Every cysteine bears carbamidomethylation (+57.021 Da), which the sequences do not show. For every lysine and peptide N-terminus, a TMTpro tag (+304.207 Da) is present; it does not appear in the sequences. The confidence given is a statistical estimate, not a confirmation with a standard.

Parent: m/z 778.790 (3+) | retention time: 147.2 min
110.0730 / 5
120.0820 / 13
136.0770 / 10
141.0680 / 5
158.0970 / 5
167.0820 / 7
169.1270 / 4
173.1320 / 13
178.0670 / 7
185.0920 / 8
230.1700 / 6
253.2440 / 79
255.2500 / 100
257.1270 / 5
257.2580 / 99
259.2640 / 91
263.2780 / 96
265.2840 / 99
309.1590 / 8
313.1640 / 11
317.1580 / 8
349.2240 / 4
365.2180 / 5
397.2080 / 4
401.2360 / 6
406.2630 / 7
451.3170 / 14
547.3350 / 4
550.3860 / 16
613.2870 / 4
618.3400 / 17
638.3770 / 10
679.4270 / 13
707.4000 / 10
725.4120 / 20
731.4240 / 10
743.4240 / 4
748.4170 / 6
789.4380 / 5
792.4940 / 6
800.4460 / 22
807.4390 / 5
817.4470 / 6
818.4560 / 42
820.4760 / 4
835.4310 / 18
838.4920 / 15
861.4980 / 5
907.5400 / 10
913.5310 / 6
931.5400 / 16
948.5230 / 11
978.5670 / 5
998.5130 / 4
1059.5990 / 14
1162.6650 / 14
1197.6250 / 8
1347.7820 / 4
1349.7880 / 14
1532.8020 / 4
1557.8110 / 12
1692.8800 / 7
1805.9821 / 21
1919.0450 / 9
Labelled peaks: 406.2630 -> b1 | 451.3170 -> y1 | 550.3860 -> y2 | 618.3400 -> b3 | 638.3770 -> y9 2+ | 679.4270 -> y3 | 731.4240 -> b4 | 800.4460 -> b5-H2O | 818.4560 -> b5 | 907.5400 -> y5 | 913.5310 -> b6-H2O | 931.5400 -> b6 | 1059.5990 -> b7 | 1162.6650 -> y8
Candidate: TPDLSIQLPSADLEVK (prob. 0.90)
Modifications: only the fixed ones | Intensity explained: 19% | Cleavages seen: 11 of 15 | Precursor neutral mass: 2333.348 Da
Probable second peptide in the scan: YGISLCQAILDETKGDYEK, 4+, precursor 779.67. Ions: 725.4120 -> b4 | 743.4240 -> y3 | 838.4920 -> b5 | 1197.6250 -> b8 | 1347.7820 -> y6 | 1692.8800 -> y9 | 1805.9821 -> y10 | 1919.0450 -> y11

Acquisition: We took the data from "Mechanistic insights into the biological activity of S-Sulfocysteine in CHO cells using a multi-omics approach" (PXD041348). Sample origin: Cricetulus griseus. The enzyme used for digestion was trypsin. Tandem mass spectra were obtained on timsTOF Pro.